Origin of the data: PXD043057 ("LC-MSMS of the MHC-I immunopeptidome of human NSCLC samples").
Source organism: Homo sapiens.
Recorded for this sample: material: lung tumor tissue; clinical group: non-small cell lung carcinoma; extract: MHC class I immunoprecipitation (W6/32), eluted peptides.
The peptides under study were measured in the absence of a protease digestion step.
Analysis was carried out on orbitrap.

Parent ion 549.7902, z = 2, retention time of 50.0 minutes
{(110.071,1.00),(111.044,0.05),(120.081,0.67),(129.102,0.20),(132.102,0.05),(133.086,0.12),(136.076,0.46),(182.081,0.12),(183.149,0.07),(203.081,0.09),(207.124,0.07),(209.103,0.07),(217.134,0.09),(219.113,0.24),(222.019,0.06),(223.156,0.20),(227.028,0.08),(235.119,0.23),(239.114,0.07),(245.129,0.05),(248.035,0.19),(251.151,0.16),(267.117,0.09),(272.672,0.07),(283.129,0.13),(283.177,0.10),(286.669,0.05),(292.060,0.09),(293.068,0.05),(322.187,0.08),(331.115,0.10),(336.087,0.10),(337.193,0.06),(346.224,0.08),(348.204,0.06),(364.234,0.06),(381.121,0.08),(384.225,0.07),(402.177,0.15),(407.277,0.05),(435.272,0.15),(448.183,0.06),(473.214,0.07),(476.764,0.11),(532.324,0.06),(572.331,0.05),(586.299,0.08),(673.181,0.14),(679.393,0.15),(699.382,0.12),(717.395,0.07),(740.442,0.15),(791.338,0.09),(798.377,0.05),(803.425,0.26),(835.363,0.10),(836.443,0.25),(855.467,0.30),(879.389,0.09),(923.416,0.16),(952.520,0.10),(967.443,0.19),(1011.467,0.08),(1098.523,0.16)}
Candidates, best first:
1. FPHLLAHTY: near certain
Mods: none | Elemental formula: C54H75N13O12 | Matched intensity: 43% | Bonds covered: 5 of 8 | From protein: Serine/threonine-protein kinase/endoribonuclease IRE1 (ERN1, O75460) | Location: 937-945 | Taxon: Homo sapiens | Neutral mass: 1097.566 Da | Order not fixed by the main ion series: F1-P2, L4-A6
Matched peaks: 110.071: imm H, 120.081: imm F, 136.076: imm Y, 836.443: y7-H2O, 679.393: b6, 402.177: y3-H2O, 435.272: HLLA internal, 283.129: y2, 699.382: y6-H2O, 182.081: y1, 217.134: a2, 586.299: y5-H2O, 322.187: LAH internal, 717.395: y6, 473.214: y4-H2O, 532.324: PHLLA internal, 364.234: HLL internal, 348.204: PHL internal, 245.129: b2